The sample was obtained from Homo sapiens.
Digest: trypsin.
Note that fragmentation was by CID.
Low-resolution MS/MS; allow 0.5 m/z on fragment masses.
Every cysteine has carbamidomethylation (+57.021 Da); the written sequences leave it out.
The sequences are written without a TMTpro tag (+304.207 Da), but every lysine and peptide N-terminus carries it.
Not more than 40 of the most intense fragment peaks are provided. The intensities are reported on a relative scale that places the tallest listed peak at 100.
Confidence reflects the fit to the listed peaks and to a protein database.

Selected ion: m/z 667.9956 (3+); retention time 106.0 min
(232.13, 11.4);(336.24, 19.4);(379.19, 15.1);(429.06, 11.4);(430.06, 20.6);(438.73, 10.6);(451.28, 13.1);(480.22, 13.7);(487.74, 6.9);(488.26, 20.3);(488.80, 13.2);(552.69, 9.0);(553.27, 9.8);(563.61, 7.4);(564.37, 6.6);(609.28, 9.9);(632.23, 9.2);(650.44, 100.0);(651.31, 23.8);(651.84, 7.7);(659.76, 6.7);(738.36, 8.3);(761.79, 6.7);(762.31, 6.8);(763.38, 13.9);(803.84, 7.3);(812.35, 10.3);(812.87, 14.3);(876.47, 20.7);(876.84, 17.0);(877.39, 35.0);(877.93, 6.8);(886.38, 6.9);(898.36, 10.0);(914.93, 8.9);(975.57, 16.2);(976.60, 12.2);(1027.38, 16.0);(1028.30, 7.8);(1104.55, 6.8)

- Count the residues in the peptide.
  It contains 14 residues.

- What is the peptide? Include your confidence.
    TIDELVECEETFGR, 99%

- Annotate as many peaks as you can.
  {"877.39": "b12-H2O++", "876.47": "b5", "488.26": "b6++", "975.57": "b6", "1027.38": "y8", "379.19": "y3", "812.87": "b11++", "763.38": "b4", "480.22": "y4", "976.60": "b6 M+1", "232.13": "y2", "438.73": "b5++", "898.36": "y7", "609.28": "y5", "553.27": "b7++", "914.93": "b13++", "738.36": "y6", "1028.30": "y8 M+1", "563.61": "y9++", "886.38": "b12++", "1104.55": "b7", "762.31": "b10++"}

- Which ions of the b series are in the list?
  b4, b5, b6, b7, b10, b11, b12 and b13.

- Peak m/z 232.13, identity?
  m/z 232.13 = y2; the last 2 residues (GR), charge 1+.

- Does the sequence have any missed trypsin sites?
  The peptide contains none.